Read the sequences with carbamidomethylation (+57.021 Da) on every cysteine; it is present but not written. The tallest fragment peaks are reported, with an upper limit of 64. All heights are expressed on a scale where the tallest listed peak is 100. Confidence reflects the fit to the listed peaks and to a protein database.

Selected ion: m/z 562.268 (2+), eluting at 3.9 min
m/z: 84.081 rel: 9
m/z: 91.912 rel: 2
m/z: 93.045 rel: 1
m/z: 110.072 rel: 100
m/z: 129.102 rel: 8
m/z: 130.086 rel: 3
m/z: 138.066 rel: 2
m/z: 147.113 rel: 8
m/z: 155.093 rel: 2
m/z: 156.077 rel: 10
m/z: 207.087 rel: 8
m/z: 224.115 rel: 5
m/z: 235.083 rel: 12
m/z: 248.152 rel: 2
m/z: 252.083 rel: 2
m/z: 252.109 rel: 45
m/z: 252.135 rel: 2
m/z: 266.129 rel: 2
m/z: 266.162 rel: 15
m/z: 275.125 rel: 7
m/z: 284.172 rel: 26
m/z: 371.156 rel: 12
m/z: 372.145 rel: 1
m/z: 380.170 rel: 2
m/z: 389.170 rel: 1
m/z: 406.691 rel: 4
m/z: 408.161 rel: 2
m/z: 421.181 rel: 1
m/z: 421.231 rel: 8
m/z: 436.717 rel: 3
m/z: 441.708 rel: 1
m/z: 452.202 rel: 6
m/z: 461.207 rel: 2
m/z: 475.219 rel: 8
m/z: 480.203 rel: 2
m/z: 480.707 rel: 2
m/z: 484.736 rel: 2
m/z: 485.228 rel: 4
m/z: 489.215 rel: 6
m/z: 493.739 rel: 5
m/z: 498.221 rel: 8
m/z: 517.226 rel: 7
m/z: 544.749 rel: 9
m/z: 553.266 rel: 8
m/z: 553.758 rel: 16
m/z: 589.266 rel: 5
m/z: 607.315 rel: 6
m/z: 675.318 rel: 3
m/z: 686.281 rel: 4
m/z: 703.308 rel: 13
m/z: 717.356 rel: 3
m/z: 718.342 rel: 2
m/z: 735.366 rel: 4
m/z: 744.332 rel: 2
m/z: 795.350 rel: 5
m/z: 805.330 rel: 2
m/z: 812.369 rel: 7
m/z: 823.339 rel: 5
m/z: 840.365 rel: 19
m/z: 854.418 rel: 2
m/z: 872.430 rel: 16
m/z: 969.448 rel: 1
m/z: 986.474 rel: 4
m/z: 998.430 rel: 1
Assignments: y1 147.113; y2 284.172; y3 421.231; y4 607.315; y5 735.366; y6 872.430; y6++ 436.717; y7 986.474; y7++ 493.739; b2 252.109; b3 389.170; b4 517.226; b5 703.308; b6 840.365; b7++ 489.215; y1-H2O 129.102; y1-NH3 130.086; y2-H2O 266.162; y5-NH3 718.342; y7-NH3 969.448; y7-NH3++ 485.228; b2-NH3 235.083; b3-H2O 371.156; b3-NH3 372.145; b5-NH3 686.281; b6-NH3 823.339; b7-NH3++ 480.707; a2 224.115; a6 812.369; precursor-H2O++ 553.266; precursor-NH3++ 553.758; internal HH 275.125; internal NHQ 380.170; internal HQW 452.202; internal WHH 461.207; internal HQWH 589.266; Imm-K-NH3 84.081; Imm-H 110.072
Suggested sequence: HNHQWHHK, probability 99%
Elemental formula: C50H66N20O11
Cleavages seen: 7 of 7
Protein: Zinc transporter ZIP10 (SLC39A10, Q9ULF5)
Organism: Homo sapiens
Residues whose order the peaks leave open: none

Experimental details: The specimen is from Homo sapiens. The sample: strain: U2OS; treatment: hydroxyurea; time: 24 h; extract: His10-SUMO-2 conjugate purification (denaturing). Proteins were proteolysed with trypsin. Fragmentation was done with HCD.